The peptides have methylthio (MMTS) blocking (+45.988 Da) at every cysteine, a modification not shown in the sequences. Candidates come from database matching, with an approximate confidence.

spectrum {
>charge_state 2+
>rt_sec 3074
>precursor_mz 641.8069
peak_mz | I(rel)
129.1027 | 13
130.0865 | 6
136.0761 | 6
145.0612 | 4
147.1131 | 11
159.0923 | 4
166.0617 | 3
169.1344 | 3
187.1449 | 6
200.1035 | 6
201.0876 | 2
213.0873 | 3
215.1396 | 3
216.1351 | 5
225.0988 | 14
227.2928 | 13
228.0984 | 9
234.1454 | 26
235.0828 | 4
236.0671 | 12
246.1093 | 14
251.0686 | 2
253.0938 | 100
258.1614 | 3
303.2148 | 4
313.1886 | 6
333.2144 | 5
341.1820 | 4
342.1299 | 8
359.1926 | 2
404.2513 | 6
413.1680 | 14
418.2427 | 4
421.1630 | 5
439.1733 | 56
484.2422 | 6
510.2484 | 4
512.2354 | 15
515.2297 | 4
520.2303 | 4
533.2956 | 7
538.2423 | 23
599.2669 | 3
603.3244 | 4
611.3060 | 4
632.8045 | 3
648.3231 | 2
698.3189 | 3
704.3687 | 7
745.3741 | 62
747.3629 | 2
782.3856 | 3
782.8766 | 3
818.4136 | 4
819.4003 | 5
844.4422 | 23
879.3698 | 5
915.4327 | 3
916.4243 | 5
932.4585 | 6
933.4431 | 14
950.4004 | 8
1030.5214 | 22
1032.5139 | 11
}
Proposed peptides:
  DHWVPDEAVSK | secure
Calculated mass: 1281.5990 Da
Mass error: +0.2 ppm
Bond coverage: 9 of 10
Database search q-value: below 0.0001
Measured neutral mass: 1281.599 Da
Order not shown by the fragments: D1-H2
Peaks accounted for:
129.1027	y1-H2O
130.0865	y1-NH3
147.1131	y1
159.0923	immonium W
201.0876	int. EA
213.0873	int. PD
216.1351	y2-H2O
225.0988	a2
234.1454	y2
235.0828	b2-H2O
253.0938	b2
333.2144	y3
342.1299	int. PDE
404.2513	y4
413.1680	int. PDEA
421.1630	b3-H2O
439.1733	b3
510.2484	a4
512.2354	int. PDEAV
520.2303	b4-H2O
533.2956	y5
538.2423	b4
599.2669	int. PDEAVS
632.8045	p-H2O^2
648.3231	y6
745.3741	y7
844.4422	y8
879.3698	b7
950.4004	b8
1030.5214	y9

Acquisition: Organism of origin: Arabidopsis thaliana. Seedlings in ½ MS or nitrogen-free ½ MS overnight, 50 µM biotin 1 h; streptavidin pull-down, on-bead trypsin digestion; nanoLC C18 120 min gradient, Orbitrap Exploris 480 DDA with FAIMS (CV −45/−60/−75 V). Sample conditions: strain: Col-0; material: seedlings, 7-day-old; extract: streptavidin pull-down of biotinylated proteins, on-bead trypsin digest. The protein sample was treated with trypsin for digestion. Tandem mass spectra were obtained on Orbitrap Exploris 480 by means of HCD fragmentation.